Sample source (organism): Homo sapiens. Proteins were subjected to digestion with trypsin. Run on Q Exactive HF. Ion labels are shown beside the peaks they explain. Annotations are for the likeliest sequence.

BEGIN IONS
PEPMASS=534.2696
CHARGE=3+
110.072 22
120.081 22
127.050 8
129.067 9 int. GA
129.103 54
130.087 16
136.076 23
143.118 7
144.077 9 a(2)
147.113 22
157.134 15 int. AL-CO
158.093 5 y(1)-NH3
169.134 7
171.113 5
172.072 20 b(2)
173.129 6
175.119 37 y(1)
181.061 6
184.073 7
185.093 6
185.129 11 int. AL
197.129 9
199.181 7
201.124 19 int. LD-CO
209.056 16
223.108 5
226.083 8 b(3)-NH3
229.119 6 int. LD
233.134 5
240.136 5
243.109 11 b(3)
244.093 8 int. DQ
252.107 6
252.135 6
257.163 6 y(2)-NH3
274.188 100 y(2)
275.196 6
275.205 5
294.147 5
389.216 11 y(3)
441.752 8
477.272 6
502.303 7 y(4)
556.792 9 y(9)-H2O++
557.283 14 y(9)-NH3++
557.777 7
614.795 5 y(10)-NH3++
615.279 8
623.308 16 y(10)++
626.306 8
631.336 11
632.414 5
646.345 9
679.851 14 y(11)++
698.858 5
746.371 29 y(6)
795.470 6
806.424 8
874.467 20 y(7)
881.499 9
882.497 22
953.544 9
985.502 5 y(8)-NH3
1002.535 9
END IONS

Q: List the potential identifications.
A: NGALDQQKDELDVR (firm, 99%)